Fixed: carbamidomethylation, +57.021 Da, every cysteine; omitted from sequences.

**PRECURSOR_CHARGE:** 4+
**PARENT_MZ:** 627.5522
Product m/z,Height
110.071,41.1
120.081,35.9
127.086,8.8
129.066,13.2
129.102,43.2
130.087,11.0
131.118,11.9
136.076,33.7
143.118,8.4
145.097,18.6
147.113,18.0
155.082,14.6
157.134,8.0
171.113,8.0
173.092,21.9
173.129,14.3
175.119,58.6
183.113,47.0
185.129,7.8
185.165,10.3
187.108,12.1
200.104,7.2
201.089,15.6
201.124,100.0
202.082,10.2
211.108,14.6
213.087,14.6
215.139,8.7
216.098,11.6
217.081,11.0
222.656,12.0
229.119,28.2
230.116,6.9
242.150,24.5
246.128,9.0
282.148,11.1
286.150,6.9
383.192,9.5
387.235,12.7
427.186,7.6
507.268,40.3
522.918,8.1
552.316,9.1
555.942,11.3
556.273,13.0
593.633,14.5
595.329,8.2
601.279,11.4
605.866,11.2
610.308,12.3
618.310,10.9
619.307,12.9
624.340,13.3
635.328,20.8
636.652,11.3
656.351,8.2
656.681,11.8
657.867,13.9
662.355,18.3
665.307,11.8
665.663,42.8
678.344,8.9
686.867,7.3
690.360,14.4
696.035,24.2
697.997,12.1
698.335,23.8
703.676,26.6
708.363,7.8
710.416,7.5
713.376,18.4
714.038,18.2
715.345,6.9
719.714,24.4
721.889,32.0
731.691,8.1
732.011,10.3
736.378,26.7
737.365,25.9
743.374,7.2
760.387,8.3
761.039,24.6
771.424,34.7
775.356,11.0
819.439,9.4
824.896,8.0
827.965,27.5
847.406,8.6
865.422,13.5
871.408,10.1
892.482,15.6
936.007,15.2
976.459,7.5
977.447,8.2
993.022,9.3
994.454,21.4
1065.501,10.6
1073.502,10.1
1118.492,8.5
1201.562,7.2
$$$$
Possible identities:
#1 LQEDKEQMAQQLAEETQGFQR: very strong
Formula: C104H167N31O39S; Mass error: +1.5 ppm; Explained intensity: 21%; Cleavages seen: 12 of 20; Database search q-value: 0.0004; Source protein: Plectin (PLEC, Q15149); Organism: Homo sapiens; Precursor neutral mass: 2506.180 Da; Order not shown by the fragments: L1-Q2, E3-Q7, M8-A9, G18-Q20
Fragment ions:
120.081,imm(F)
175.119,y1
242.150,b2
286.150,y2-NH3
507.268,y4
601.279,b10++
618.310,y5-NH3
635.328,y5
665.307,b11++
736.378,y6
847.406,y7-H2O
865.422,y7
871.408,b7
976.459,y8-H2O
977.447,y8-NH3
994.454,y8
1065.501,y9
1073.502,b9
1201.562,b10

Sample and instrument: Taxon: Homo sapiens. Recorded for this sample: material: integrin adhesion complexes from keratinocytes; time: 72 h culture; extract: DTBP-crosslinked integrin adhesion complex isolation, in-gel trypsin digestion. Enzyme used for proteolysis: trypsin. Acquisition was done on Q Exactive HF.